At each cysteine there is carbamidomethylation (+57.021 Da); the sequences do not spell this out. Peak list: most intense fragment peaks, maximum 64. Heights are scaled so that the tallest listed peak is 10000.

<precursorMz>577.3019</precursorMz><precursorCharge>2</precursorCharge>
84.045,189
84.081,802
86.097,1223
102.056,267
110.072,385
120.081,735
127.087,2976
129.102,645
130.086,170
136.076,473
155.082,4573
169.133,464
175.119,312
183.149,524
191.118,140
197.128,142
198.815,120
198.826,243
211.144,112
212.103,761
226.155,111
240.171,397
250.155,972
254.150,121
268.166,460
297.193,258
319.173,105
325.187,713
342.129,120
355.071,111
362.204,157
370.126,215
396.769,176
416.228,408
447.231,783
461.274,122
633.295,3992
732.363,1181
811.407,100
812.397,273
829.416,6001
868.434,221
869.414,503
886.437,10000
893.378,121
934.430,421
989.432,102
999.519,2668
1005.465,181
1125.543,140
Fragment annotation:
- 84.045: imm. E-H2O
- 86.097: imm. L/I
- 102.056: imm. E
- 127.087: a2+
- 155.082: b2+
- 169.133: int. PV-CO
- 175.119: y1+
- 183.149: int. PL-CO
- 197.128: int. PV
- 211.144: int. PL
- 240.171: a3+
- 250.155: b3-H2O+
- 254.150: int. GPV
- 268.166: b3+
- 297.193: a4+
- 319.173: y3+
- 325.187: b4+
- 447.231: y4+
- 633.295: y6+
- 732.363: y7+
- 811.407: y8-H2O+
- 812.397: y8-NH3+
- 829.416: y8+
- 868.434: y9-H2O+
- 869.414: y9-NH3+
- 886.437: y9+
- 999.519: y10+
Peptide call: GPLGPVGEQGSR (0.99)
Modified residues: none | Calculated monoisotopic mass: 1152.5887 Da | Share of listed intensity explained: 85% | Backbone bonds with an ion: 8 of 11 | Source protein: Putative collagen alpha-1(V) chain (A0A3Q0KS63) | Species: Schistosoma mansoni | Residues the ladder does not order: G1-P2, G7-E8, G10-S11

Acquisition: The origin of the sample is Schistosoma mansoni. Experimental condition: material: esophageal fragment; time: adult, 45 days after mouse infection. Protease: trypsin.